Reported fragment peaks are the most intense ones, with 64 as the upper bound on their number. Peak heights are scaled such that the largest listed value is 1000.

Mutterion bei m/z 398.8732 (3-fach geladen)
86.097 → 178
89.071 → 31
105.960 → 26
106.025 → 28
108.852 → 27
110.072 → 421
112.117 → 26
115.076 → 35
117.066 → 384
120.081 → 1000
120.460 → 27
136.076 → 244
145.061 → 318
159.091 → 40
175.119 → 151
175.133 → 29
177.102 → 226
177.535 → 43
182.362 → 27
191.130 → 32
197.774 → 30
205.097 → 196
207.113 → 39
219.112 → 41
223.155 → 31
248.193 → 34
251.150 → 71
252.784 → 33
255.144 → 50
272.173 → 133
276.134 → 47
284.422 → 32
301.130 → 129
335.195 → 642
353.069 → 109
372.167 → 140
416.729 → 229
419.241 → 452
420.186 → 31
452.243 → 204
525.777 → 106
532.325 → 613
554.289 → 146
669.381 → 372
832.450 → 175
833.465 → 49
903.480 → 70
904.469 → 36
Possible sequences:
* SGFAYHLFPR: almost certain
PTMs: none; Monoisotopic mass: 1193.5982 Da; Precursor mass error: -0.3 ppm; Explained intensity: 90%; Protein match: ATP-dependent RNA helicase DHX30 (DHX30, Q7L2E3); Location: 788-797; Taxon: Homo sapiens; Order not shown by the fragments: none
Explained peaks: y1 at 175.119, y2 at 272.173, y3 at 419.241, y4 at 532.325, y5 at 669.381, y5 2+ at 335.195, y6 at 832.450, y6 2+ at 416.729, y7 at 903.480, y7 2+ at 452.243, y8 2+ at 525.777, y9 2+ at 554.289, b2 at 145.061, y2-NH3 at 255.144, a2 at 117.066, internal GF-CO at 177.102, internal GF at 205.097, internal FA at 219.112, internal HL-CO at 223.155, internal HL at 251.150, internal GFA at 276.134, internal YH at 301.130, internal AYH at 372.167, imm(L/I) at 86.097, imm(H) at 110.072, imm(F) at 120.081, imm(Y) at 136.076

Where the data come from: Sample origin: Homo sapiens. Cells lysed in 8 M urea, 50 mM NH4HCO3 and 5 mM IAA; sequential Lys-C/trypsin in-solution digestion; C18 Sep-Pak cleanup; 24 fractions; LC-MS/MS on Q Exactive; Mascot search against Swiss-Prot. Ions fragmented via HCD.